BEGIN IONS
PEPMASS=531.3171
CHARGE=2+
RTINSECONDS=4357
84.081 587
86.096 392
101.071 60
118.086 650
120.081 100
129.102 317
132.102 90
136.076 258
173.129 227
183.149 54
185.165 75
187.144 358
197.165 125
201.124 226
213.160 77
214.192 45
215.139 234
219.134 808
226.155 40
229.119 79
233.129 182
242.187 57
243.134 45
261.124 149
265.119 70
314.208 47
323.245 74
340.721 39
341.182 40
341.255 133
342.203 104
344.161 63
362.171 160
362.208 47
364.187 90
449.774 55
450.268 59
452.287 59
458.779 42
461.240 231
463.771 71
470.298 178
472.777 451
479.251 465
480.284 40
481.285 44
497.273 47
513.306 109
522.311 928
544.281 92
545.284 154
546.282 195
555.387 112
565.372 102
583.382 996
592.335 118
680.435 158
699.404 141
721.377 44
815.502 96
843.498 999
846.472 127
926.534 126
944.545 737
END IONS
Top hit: KLVELPYTV - 0.99
Mods: none; Theoretical neutral mass: 1060.6168 Da; Error: +2.6 ppm; Explained intensity: 80%; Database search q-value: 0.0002; Protein: tRNA N6-adenosine threonylcarbamoyltransferase (OSGEP, Q9NPF4); Residues: 189-197; Precursor neutral mass: 1060.620 Da; Stretches of unproven order: K1-L2
Fragment ions:
- 118.086: y1
- 219.134: y2
- 479.251: y4
- 592.335: y5
- 721.377: y6
- 242.187: b2
- 341.255: b3
- 470.298: b4
- 583.382: b5
- 680.435: b6
- 340.721: b6^2
- 843.498: b7
- 944.545: b8
- 472.777: b8^2
- 201.124: y2-H2O
- 364.187: y3-H2O
- 461.240: y4-H2O
- 323.245: b3-H2O
- 452.287: b4-H2O
- 565.372: b5-H2O
- 926.534: b8-H2O
- 463.771: b8-H2O^2
- 214.192: a2
- 555.387: a5
- 815.502: a7
- 522.311: parent-H2O^2
- 185.165: int. LV-CO
- 213.160: int. LV
- 215.139: int. EL-CO
- 229.119: int. VE
- 233.129: int. PY-CO
- 243.134: int. EL
- 261.124: int. PY
- 265.119: int. YT
- 342.203: int. LVE
- 344.161: int. PYT-H2O
- 362.171: int. PYT
- 84.081: imm K-NH3
- 86.096: imm L/I
- 136.076: imm Y

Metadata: Origin (species): Homo sapiens. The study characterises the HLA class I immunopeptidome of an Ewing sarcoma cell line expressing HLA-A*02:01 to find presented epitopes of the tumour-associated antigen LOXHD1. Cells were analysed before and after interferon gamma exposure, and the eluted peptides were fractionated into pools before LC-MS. Conditions of this sample: run type: fraction series; strain: SK-N-MC expressing HLA-A*02:01; material: cells; health: Ewing sarcoma; treatment: interferon gamma; dose: 100 IU/mL; time: 24 h; extract: HLA class I peptides (bb7.2 immunoprecipitation); fraction: 4. The peptides were analyzed without enzymatic digestion. Instrument = Orbitrap Fusion; fragmentation = HCD.